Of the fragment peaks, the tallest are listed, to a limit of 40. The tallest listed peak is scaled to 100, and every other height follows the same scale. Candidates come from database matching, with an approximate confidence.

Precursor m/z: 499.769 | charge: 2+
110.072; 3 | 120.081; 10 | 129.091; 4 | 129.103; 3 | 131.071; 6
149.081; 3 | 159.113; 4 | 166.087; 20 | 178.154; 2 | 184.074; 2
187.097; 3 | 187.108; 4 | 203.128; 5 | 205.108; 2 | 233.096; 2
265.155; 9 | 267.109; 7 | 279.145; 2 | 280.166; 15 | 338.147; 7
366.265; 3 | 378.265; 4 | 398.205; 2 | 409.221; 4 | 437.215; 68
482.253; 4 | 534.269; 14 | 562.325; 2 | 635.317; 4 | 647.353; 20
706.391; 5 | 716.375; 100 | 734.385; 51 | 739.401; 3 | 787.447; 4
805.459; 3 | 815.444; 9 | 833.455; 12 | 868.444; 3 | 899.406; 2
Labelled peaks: 166.09 = y(1) +F | 265.16 = y(2) +V | 562.33 = y(5) +PLS | 267.11 = b(2) +HE | 338.15 = b(3) +A | 437.22 = b(4) +V | 534.27 = b(5) +P | 647.35 = b(6) +L | 734.39 = b(7) +S | 833.46 = b(8) +V | 716.38 = b(7)-H2O | 815.44 = b(8)-H2O | 409.22 = a(4) | 706.39 = a(7) | 805.46 = a(8) | 159.11 = int SV-CO | 187.11 = int SV | 110.07 = imm H | 120.08 = imm F
Best hit: HEAVPLSVF
Estimated confidence: confident, 99%
Theoretical neutral mass: 997.5233 Da; Share of listed intensity explained: 82%; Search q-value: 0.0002; Protein: Tubulin polyglutamylase complex subunit 1 (TPGS1, Q6ZTW0); Protein positions: 173-181; Taxon: Homo sapiens; Observed mass: 997.523 Da; Residues the ladder does not order: H1-E2

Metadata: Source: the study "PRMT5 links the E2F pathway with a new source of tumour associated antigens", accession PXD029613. The sample was sourced from Homo sapiens. The workflow contained no protease digestion step. The mass spectrometer was Orbitrap Fusion Lumos.